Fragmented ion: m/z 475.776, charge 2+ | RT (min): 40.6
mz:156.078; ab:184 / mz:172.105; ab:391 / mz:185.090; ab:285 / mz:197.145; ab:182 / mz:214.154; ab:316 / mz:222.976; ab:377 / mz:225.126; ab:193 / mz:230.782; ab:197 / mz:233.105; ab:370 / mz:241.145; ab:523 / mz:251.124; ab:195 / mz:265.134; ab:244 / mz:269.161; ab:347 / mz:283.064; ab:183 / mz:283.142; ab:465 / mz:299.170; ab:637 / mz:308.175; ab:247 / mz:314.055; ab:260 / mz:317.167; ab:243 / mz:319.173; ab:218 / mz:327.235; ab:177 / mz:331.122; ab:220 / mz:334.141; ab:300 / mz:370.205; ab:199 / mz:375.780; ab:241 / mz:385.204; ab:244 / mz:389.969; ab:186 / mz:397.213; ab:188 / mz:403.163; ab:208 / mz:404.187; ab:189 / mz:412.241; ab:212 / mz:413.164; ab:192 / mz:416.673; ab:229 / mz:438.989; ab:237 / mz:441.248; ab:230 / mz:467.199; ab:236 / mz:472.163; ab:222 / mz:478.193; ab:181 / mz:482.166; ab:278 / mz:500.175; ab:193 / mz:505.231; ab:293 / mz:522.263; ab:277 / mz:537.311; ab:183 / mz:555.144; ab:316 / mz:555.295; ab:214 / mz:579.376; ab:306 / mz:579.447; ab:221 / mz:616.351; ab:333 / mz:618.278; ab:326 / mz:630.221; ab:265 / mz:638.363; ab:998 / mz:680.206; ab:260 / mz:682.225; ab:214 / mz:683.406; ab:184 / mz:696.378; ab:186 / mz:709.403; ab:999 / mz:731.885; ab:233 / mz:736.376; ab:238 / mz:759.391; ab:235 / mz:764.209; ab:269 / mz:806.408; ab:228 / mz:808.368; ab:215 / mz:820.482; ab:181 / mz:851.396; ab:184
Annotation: 156.078 = y1, 214.154 = a2, 225.126 = b2-NH3, 269.161 = y2, 441.248 = b5, 537.311 = b6-NH3, 638.363 = y6, 709.403 = y7
Leading candidate: LQAAGIQLH - 99%
PTMs: none | Calculated mass: 949.5345 Da | Share of listed intensity explained: 19% | Bond coverage: 5 of 8 | Peptide ends: one end was not made by the enzyme | Stretches of unproven order: L1-Q2, A4-G5, I6-Q7

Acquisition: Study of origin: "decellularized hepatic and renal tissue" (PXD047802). Organism of origin: Mus musculus. The digest was prepared with trypsin. MS used: impact II.